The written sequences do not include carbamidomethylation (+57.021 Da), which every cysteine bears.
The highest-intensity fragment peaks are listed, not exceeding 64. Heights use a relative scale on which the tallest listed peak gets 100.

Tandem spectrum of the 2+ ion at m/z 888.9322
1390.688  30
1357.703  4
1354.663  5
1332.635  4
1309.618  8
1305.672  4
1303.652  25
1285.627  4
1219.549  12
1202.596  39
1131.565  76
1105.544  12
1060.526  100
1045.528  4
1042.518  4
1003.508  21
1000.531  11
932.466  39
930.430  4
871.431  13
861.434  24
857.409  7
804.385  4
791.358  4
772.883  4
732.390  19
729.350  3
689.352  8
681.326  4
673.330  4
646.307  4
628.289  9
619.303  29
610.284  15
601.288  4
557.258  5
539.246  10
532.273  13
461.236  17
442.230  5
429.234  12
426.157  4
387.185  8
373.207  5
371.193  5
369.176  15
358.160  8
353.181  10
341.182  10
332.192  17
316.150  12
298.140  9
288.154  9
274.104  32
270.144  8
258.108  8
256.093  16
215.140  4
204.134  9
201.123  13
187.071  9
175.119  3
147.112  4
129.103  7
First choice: ADSLSTAAGAAELSAEGAGK (confidence 99%)
PTMs: none | Elemental formula: C72H121N21O31 | Monoisotopic mass: 1775.8537 Da | Matched intensity: 76% | Protein: Interferon regulatory factor 2-binding protein 2 (IRF2BP2, Q7Z5L9) | Location: 270-289 | Taxon: Homo sapiens | Neutral mass: 1775.850 Da | Order not shown by the fragments: A1-D2, G17-A18
Annotation: 147.112 [y1], 204.134 [y2], 332.192 [y4], 461.236 [y5], 532.273 [y6], 619.303 [y7], 732.390 [y8], 861.434 [y9], 932.466 [y10], 1003.508 [y11], 1060.526 [y12], 1131.565 [y13], 1202.596 [y14], 1303.652 [y15], 1390.688 [y16], 187.071 [b2], 274.104 [b3], 387.185 [b4], 646.307 [b7], 129.103 [y1-H2O], 601.288 [y7-H2O], 1042.518 [y12-H2O], 1285.627 [y15-H2O], 256.093 [b3-H2O], 369.176 [b4-H2O], 557.258 [b6-H2O], 628.289 [b7-H2O], 201.123 [internal SL], 258.108 [internal AEG], 270.144 [internal SLS-H2O], 288.154 [internal SLS], 298.140 [internal DSL-H2O], 316.150 [internal DSL], 373.207 [internal LSTA]

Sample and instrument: The sample is from Homo sapiens. Conditions of this sample: run type: fraction series; strain: Hep3B; material: cells; health: hepatocellular carcinoma; method: Q Exactive, data-dependent LC-MS/MS; fraction: fraction 21. The spectra were recorded with HCD fragmentation.